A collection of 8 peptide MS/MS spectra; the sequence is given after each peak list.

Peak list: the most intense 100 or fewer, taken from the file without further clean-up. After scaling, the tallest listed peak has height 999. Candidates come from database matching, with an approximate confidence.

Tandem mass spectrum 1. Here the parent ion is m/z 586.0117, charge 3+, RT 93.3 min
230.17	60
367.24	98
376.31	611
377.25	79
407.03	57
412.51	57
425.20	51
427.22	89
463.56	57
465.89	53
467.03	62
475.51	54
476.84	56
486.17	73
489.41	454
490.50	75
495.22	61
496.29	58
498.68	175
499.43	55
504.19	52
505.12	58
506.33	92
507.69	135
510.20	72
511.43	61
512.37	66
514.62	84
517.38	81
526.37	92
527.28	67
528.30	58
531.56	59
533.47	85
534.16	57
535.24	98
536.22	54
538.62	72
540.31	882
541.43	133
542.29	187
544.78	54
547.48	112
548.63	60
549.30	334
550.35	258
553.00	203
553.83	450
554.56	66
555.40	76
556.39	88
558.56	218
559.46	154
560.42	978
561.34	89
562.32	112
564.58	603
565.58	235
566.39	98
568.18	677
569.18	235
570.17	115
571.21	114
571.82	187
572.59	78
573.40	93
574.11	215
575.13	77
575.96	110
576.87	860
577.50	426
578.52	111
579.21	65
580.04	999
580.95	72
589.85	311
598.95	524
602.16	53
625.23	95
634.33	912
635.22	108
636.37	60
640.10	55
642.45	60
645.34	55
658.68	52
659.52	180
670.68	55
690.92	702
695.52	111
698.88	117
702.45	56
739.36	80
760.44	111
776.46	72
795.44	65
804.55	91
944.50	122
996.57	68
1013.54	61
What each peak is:
ion	m/z
y1	376.31
y2	489.41
y3	560.42
y4	659.52
y5	760.44
y12^2	695.52
b1	367.24
b3	577.50
b8	996.57
b8^2	498.68
b9^2	549.30
b10^2	598.95
b11^2	634.33
b12^2	690.92
y4-NH3	642.45
b10-H2O^2 or y10^2	589.85
prec-H2O^3	580.04
y1 isotope	377.25
y2 isotope	490.50
y3 isotope	561.34
b3 isotope	578.52
Best candidate: [TMT6plex]-HPLTGGGM[Oxidation]TVALK[TMT6plex]
Match confidence: 0.99
Mass error: +0.8 ppm
Cleavages seen: 7 of 12
Source protein: Squalene monooxygenase (Sqle, P52019)

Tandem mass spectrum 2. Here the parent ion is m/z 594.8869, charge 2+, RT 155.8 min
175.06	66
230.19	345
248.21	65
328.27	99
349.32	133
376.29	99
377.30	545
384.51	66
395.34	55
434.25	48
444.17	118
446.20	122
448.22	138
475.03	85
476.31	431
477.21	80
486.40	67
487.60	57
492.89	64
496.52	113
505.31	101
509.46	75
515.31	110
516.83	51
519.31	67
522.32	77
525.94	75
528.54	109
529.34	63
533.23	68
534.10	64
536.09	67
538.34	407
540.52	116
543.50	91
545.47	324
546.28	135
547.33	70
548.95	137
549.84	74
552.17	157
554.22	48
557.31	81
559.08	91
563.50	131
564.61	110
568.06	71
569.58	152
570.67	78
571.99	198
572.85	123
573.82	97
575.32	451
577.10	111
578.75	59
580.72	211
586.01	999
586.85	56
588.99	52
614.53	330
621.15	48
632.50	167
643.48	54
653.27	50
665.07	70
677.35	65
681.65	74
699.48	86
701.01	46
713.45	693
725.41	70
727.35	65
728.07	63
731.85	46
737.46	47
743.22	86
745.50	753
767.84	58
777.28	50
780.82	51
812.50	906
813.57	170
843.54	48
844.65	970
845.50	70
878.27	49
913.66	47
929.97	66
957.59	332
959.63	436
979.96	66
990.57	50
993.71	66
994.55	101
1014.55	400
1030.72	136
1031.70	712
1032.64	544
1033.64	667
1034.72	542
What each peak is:
ion	m/z
y1	175.06
y4	444.17
y6	614.53
y7	713.45
y8	812.50
b1	377.30
b2	476.31
b3	575.32
b4	632.50
b5	745.50
b6	844.65
b7	957.59
b8	1014.55
y3-NH3	328.27
a1	349.32
a2	448.22
y5 or b3-H2O	557.31
prec-H2O^2	586.01
b2 isotope	477.21
y8 isotope	813.57
b6 isotope	845.50
Best candidate: [TMT6plex]-FVVGIVIGR
Match confidence: 0.99
Mass error: -0.1 ppm
Cleavages seen: 8 of 8
Source protein: Far upstream element (FUSE) binding protein 3 (Fubp3, Q3TIX6)

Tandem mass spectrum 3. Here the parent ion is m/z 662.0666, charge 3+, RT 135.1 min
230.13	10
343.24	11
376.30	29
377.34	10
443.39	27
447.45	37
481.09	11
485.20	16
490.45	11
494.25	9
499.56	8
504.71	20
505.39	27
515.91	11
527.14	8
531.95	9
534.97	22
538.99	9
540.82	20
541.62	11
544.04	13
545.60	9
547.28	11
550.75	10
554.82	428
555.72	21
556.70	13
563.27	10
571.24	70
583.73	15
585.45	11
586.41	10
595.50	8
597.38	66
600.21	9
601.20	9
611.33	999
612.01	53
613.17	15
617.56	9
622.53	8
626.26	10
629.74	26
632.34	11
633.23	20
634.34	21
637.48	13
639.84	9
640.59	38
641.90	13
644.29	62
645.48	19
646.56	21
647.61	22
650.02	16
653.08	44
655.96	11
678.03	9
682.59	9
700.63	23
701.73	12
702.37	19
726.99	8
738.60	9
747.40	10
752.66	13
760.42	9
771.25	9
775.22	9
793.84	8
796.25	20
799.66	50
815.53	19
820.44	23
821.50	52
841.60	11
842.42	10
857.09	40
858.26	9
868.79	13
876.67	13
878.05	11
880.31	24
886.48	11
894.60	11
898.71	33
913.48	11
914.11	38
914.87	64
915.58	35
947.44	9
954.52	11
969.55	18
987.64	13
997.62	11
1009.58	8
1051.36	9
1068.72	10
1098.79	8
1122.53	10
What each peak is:
ion	m/z
y3	629.74
y4	700.63
y5	799.66
y6	898.71
b12^2	857.09
y3-H2O	611.33
b8-H2O^2	534.97
y4 isotope	701.73
Best candidate: [TMT6plex]-DVEEIATVVVAK[TMT6plex]PR
Match confidence: 0.90
Mass error: +0.5 ppm
Cleavages seen: 5 of 13
Source protein: Protein LLP homolog (Llph, Q9D945)

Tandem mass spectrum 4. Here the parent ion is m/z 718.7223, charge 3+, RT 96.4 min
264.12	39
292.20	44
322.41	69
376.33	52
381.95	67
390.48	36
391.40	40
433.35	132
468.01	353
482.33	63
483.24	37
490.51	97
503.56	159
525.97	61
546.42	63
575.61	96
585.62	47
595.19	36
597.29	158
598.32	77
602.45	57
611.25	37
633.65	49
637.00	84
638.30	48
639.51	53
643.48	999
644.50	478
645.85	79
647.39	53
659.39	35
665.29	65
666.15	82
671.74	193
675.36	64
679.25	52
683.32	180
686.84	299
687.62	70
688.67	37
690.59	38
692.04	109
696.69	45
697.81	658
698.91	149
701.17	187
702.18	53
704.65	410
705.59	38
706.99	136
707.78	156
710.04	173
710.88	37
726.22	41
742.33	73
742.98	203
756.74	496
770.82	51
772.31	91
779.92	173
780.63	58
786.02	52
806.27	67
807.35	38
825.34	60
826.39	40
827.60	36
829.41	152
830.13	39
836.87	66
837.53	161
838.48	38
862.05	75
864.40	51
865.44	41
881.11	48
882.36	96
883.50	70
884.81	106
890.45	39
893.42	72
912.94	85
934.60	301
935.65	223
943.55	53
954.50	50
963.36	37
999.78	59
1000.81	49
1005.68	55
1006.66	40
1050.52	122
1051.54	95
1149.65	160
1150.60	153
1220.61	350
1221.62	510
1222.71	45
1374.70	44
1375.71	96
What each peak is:
ion	m/z
y1	376.33
y2	433.35
y3	546.42
y4	643.48
y5	780.63
y6	837.53
y7	934.60
y7^2	468.01
y8	1005.68
y8^2	503.56
y11^2	637.00
y14^2	779.92
b4	482.33
b5	597.29
b7	825.34
b8	882.36
b9^2	490.51
b10	1050.52
b10^2	525.97
b11	1149.65
b11^2	575.61
b12	1220.61
b13^2	659.39
b14	1374.70
b15^2	756.74
b8-H2O	864.40
b5 isotope	598.32
y4 isotope	644.50
b7 isotope	826.39
y6 isotope	838.48
b8 isotope	883.50
y7 isotope	935.65
y8 isotope	1006.66
b10 isotope	1051.54
Best candidate: [Acetyl]-ARPDDEVGPAVAPGHPLGK[TMT6plex]
Match confidence: 0.99
Mass error: +0.9 ppm
Cleavages seen: 14 of 18
Source protein: Choline/ethanolamine transporter FLVCR1 (Flvcr1, B2RXV4)

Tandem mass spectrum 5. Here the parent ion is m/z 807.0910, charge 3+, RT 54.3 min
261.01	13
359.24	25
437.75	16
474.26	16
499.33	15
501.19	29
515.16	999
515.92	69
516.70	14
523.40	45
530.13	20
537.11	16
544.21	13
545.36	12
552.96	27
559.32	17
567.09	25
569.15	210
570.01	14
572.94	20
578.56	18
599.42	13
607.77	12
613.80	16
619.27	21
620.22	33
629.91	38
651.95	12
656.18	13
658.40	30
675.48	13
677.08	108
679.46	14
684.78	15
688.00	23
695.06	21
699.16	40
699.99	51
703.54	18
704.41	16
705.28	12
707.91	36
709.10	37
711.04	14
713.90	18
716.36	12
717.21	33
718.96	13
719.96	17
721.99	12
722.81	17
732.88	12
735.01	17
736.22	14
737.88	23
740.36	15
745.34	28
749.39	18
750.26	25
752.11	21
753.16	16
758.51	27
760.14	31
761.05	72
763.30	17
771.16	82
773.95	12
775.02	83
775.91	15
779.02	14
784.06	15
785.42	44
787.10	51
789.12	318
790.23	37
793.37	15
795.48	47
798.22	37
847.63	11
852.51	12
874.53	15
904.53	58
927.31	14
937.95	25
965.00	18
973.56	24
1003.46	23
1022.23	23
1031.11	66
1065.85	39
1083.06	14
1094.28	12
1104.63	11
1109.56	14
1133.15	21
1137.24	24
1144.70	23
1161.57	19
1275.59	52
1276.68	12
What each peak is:
ion	m/z
y3	359.24
y9	904.53
y10	1003.46
y11^2	552.96
y13	1275.59
y14^2	688.00
b6^2	523.40
b7	1144.70
b9^2	658.40
b10^2	709.10
b11^2	758.51
b15^2	937.95
b16^2	973.56
b17^2	1031.11
y8-H2O	785.42
y13 isotope	1276.68
Best candidate: [TMT6plex]-K[TMT6plex]GTENGVNGTVTSNGADSPR
Match confidence: 0.99
Mass error: +0.3 ppm
Cleavages seen: 8 of 19
Source protein: Translocating chain-associated membrane protein 1 (Tram1, Q91V04)

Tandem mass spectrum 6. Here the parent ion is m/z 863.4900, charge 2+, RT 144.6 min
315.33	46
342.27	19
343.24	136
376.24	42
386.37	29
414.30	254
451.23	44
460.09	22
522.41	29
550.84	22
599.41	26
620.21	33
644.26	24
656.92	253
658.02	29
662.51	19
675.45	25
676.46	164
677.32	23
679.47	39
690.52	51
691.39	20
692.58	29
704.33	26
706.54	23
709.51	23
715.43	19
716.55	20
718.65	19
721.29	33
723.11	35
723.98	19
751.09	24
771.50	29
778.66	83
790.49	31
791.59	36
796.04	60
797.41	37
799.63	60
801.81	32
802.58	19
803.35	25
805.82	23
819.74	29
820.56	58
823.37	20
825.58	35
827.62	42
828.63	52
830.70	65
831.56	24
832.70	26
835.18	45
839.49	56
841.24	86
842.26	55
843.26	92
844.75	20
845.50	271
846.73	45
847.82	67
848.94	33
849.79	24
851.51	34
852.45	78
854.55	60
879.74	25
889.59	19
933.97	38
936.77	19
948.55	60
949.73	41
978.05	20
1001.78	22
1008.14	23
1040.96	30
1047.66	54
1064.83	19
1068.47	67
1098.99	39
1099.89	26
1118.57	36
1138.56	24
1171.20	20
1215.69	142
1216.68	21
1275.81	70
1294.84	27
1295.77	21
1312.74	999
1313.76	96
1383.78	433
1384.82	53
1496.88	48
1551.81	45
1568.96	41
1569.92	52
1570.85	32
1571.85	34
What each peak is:
ion	m/z
y3	451.23
y6	790.49
y8	948.55
y9	1047.66
y10	1118.57
y11	1215.69
y12	1312.74
y12^2	656.92
y13	1383.78
b1	343.24
b2	414.30
b5	679.47
b6	778.66
b7	879.74
b11	1275.81
b13	1551.81
y5-H2O	675.45
y5-NH3	676.46
a1	315.33
a2	386.37
prec-H2O^2	854.55
y5-NH3 isotope	677.32
y8 isotope	949.73
y11 isotope	1216.68
y12 isotope	1313.76
y13 isotope	1384.82
Best candidate: [TMT6plex]-IAPPAVTGPLEFER
Match confidence: 0.99
Mass error: -0.6 ppm
Cleavages seen: 10 of 13
Source protein: Microsomal glutathione S-transferase 2 (Mgst2, A2RST1)

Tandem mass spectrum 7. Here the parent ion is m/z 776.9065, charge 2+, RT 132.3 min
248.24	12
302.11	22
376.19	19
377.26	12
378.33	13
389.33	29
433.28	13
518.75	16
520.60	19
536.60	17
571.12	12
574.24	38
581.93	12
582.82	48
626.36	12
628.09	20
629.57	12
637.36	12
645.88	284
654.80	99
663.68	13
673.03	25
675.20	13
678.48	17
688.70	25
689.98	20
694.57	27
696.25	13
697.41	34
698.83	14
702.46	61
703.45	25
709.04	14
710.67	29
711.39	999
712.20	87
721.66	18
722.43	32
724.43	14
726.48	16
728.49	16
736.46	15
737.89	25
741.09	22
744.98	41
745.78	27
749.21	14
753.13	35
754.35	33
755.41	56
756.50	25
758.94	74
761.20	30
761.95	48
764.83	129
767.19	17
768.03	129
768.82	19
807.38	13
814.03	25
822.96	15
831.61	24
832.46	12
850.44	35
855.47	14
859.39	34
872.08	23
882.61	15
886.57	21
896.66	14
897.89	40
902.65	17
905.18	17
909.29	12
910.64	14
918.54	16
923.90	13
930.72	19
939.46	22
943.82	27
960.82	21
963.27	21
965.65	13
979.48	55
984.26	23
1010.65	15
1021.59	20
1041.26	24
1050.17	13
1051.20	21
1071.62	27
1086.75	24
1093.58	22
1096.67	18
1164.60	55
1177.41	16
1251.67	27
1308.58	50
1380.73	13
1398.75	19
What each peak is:
ion	m/z
y3	302.11
y4	389.33
y6	574.24
b4	722.43
b5	850.44
b6	979.48
b7	1093.58
b8	1164.60
b9	1251.67
b10	1308.58
prec-H2O^2	768.03
Best candidate: [TMT6plex]-EYSLQENASGLI
Match confidence: 0.90
Mass error: +0.1 ppm
Cleavages seen: 7 of 11
Source protein: Solute carrier organic anion transporter family member 2A1 (Slco2a1, Q9EPT5)

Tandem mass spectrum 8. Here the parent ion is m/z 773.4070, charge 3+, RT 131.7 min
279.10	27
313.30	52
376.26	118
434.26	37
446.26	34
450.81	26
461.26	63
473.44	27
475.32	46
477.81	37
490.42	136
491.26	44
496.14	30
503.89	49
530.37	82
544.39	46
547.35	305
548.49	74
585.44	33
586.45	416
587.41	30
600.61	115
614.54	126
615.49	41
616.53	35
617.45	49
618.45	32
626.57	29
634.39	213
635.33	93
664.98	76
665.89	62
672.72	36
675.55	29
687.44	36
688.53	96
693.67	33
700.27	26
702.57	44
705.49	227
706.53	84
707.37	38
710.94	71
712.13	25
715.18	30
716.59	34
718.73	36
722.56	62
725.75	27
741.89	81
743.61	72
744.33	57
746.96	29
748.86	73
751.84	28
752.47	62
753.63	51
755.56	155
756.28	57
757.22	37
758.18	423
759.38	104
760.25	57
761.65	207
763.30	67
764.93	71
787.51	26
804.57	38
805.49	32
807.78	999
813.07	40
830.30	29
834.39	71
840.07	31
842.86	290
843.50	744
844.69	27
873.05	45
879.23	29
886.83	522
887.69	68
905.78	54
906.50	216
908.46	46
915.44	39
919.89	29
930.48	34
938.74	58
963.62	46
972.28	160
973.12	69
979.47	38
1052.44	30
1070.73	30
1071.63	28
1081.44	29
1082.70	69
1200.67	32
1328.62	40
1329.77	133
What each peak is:
ion	m/z
y1	376.26
y2	490.42
y3	547.35
y4	634.39
y5	705.49
y6	804.57
b3	586.45
b7	1070.73
b8^2	600.61
b9	1328.62
b10^2	758.18
b11^2	807.78
b12^2	842.86
b13^2	886.83
y3-NH3	530.37
y5-NH3	688.53
y10-H2O	1329.77
b15^2 or y15-H2O^2	972.28
y2 isotope	491.26
y3 isotope	548.49
b3 isotope	587.41
y4 isotope	635.33
y5 isotope	706.53
Best candidate: [TMT6plex]-QEVQQEVEEWVASGNK[TMT6plex]
Match confidence: 0.99
Mass error: +1.5 ppm
Cleavages seen: 10 of 15
Source protein: Bifunctional methylenetetrahydrofolate dehydrogenase/cyclohydrolase, mitochondrial (Mthfd2, P18155)

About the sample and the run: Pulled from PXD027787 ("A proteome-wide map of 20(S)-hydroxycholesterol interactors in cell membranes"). organism=Mus musculus. Conditions of this sample: strain: NIH3T3; material: cell lysate; extract: biotinylated 20(S)-hydroxycholesterol probe pulldown; method: TMT6plex labelling, real-time search. Peptides were generated by digestion with trypsin. Fragmentation method: CID. The fragment scans are low resolution (about ±0.5 m/z).